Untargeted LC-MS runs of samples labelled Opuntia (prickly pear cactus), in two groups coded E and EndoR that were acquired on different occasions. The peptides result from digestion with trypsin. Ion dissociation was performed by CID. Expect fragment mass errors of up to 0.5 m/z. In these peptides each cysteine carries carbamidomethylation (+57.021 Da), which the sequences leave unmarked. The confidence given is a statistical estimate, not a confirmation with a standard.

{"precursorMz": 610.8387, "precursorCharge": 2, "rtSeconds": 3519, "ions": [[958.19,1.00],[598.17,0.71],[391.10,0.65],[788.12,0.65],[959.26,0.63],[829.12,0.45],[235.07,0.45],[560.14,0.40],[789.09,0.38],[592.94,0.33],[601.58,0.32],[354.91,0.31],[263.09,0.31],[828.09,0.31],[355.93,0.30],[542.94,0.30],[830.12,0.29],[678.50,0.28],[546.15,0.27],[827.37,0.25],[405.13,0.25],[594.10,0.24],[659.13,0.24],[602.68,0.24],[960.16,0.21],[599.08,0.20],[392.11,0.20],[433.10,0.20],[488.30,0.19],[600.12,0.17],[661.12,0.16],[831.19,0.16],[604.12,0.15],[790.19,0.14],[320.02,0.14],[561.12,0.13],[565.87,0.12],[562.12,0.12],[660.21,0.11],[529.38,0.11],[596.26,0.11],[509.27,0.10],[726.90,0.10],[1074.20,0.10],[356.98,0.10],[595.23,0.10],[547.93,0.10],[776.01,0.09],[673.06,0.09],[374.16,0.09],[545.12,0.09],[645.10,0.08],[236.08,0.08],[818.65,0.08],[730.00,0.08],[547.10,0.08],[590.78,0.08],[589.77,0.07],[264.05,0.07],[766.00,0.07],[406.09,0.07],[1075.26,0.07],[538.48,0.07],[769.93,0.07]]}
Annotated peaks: 235.07 is a2, 263.09 is b2, 320.02 is b3, 374.16 is y3, 405.13 is a4, 433.10 is b4, 529.38 is y9^2+, 560.14 is y4, 561.12 is y4 isotope, 601.58 is parent-H2O^2+, 659.13 is y5, 660.21 is y5 isotope, 661.12 is b6, 788.12 is y6, 789.09 is y6 isotope, 829.12 is b7-H2O, 830.12 is b7-H2O isotope, 958.19 is y8, 959.26 is y8 isotope, 1074.20 is b9, 1075.26 is b9 isotope
Candidate peptides: {"YVGIEVWQVK": "75%", "YVGLEVWQVK": "20%"}
These differ only by I and L, which have the same mass.
Precursor neutral mass: 1219.663 Da